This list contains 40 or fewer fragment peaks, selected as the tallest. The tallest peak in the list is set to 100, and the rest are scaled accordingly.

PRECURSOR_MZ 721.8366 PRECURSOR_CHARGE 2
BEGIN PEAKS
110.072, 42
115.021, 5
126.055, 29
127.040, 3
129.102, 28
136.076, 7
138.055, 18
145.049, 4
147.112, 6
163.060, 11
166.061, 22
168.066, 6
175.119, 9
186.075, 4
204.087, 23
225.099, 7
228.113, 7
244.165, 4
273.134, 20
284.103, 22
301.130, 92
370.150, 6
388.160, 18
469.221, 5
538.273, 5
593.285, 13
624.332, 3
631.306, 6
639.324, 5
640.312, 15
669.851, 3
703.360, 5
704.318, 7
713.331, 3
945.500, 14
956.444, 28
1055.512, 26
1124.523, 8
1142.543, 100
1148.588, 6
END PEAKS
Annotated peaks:
m/z 110.072: imm H
m/z 136.076: imm Y
m/z 175.119: y1
m/z 225.099: internal-HS
m/z 273.134: a2
m/z 301.130: b2
m/z 370.150: b3-H2O
m/z 388.160: b3
m/z 469.221: b4-H2O
m/z 538.273: y4
m/z 631.306: y11-H2O(2+)
m/z 639.324: y5
m/z 956.444: y8
m/z 1055.512: y9
m/z 1142.543: y10
Call: YHSVSTETPHER
Est. probability: 0.99
Close rivals: nothing close
Mods: none
Formula: C61H91N19O22
Monoisotopic mass: 1441.6586 Da
Explained intensity: 58%
Bonds covered: 6 of 11
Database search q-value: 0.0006
Source protein: TBC1 domain family member 1 (Tbc1d1, Q60949)
Location: 619-630
Organism: Mus musculus
Measured neutral mass: 1441.659 Da
Stretches of unproven order: Y1-H2, S5-E7, P9-E11

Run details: The sample under study is from Mus musculus. The sample: strain: NOD; material: pancreatic islets. Enzyme: trypsin. The peptides were measured on timsTOF. Fragment m/z values are singly charged equivalents where a charge could be assigned, and as recorded otherwise.